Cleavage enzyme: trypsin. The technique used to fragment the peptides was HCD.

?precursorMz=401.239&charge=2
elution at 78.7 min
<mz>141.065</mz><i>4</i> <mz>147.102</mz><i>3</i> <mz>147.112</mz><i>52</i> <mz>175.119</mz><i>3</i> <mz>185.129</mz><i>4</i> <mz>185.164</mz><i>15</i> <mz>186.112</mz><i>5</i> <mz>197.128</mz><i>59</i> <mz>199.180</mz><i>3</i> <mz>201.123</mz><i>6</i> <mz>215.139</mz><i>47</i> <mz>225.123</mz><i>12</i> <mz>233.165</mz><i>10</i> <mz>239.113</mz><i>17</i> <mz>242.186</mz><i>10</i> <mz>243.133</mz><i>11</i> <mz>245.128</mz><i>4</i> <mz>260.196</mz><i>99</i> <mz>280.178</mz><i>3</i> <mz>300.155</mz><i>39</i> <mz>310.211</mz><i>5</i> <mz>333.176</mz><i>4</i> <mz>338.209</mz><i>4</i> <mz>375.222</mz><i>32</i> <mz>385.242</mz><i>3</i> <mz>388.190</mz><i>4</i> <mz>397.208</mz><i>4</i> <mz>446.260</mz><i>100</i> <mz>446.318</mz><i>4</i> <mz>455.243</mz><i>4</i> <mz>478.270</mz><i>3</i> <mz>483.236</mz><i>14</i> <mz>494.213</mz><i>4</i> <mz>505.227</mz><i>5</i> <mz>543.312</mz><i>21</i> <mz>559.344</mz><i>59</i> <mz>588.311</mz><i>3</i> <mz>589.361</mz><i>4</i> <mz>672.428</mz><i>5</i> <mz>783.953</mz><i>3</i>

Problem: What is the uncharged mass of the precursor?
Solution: That works out to 800.463 Da: (m/z − 1.00728) × 2.

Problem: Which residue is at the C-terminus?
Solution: Lysine (K)

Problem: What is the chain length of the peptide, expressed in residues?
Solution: Residues: 7.

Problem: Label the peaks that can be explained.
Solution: y1+ = 147.112 | y2+ = 260.196 | y3+ = 375.222 | y4+ = 446.260 | y5+ = 559.344 | y5++ = 280.178 | y6+ = 672.428 | b2+ = 243.133 | y2-H2O+ = 242.186 | b2-H2O+ = 225.123 | b3-H2O+ = 338.209 | a2+ = 215.139 | int(IA) = 185.129 | int(IAD) = 300.155

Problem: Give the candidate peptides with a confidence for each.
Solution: ELIADLK
P(correct): 98%
Not ruled out: none